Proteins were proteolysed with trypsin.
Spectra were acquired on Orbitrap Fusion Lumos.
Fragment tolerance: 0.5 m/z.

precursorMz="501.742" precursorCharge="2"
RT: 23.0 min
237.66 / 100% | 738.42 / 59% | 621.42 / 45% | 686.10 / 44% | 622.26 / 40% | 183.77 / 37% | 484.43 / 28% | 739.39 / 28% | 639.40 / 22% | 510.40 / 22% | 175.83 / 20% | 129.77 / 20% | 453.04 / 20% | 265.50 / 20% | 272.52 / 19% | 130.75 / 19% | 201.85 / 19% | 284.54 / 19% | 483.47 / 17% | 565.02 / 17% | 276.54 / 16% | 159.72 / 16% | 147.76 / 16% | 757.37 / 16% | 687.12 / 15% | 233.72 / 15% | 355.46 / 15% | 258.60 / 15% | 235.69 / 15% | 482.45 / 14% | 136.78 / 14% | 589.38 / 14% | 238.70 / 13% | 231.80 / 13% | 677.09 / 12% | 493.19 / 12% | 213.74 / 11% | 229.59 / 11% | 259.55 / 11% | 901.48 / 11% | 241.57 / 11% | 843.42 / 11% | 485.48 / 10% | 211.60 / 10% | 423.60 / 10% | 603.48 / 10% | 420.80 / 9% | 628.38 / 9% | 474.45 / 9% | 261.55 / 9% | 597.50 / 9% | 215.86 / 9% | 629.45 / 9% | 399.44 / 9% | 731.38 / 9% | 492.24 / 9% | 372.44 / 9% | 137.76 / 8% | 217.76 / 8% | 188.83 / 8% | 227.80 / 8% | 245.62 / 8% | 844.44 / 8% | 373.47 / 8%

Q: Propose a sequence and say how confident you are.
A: TYVESFEK (almost certain, 99%)

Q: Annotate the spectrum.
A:
510.40	y4
639.40	y5
738.42	y6
739.39	y6 isotope
901.48	y7